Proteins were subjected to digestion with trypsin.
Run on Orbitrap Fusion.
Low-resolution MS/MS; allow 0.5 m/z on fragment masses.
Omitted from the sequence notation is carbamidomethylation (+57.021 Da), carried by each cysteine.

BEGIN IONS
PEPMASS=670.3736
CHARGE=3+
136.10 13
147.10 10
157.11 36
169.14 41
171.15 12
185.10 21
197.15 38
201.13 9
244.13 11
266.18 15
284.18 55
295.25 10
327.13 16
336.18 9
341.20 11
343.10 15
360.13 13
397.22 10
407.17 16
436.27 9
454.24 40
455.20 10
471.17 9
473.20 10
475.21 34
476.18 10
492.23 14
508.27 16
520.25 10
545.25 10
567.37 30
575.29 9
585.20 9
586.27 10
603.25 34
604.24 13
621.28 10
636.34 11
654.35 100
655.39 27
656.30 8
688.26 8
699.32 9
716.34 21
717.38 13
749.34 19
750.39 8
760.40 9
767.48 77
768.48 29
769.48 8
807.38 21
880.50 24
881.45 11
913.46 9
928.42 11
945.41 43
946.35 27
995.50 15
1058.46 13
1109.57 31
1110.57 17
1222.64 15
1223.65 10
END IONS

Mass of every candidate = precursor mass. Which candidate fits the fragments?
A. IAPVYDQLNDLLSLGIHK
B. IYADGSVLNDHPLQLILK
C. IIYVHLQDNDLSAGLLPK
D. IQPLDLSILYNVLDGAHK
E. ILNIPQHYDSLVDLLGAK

A

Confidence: confident
Marked peaks: 136.10 [Y immonium], 147.10 [y1], 157.11 [a2], 185.10 [b2], 266.18 [y2-H2O], 284.18 [y2], 397.22 [y3], 436.27 [y4-H2O], 454.24 [y4], 455.20 [y4 isotope], 508.27 [b9++], 567.37 [y5], 636.34 [y6-H2O], 654.35 [y6], 655.39 [y6 isotope], 767.48 [y7], 768.48 [y7 isotope], 807.38 [b15++], 880.50 [y8], 881.45 [y8 isotope], 913.46 [y16++], 995.50 [y9], 1109.57 [y10], 1110.57 [y10 isotope], 1222.64 [y11], 1223.65 [y11 isotope]